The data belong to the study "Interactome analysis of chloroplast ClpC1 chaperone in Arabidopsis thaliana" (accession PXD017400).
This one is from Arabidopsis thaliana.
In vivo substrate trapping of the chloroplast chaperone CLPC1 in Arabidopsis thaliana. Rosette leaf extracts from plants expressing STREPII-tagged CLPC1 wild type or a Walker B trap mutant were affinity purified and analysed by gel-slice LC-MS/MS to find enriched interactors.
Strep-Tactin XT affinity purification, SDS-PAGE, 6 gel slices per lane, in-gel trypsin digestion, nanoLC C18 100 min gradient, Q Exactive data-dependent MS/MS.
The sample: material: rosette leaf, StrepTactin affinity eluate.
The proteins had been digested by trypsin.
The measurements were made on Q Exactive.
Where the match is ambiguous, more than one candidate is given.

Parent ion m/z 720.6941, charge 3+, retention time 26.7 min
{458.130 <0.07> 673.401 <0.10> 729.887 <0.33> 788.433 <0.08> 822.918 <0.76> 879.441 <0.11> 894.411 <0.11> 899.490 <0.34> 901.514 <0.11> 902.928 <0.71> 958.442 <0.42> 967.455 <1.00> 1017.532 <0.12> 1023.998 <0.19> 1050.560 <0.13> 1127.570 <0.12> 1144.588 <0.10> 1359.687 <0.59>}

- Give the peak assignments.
  y5+ 673.401; y6+ 788.433; y7+ 901.514; y9+ 1144.588; y11+ 1359.687; y12++ 729.887; y14++ 822.918; y15++ 902.928; y16++ 967.455; y17++ 1023.998; y9-NH3+ 1127.570; y15-NH3++ 894.411; y16-H2O++ 958.442

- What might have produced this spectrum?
  1. LLEC[Carbamidomethyl]GEVSQQDIDRIQEK - secure, 99%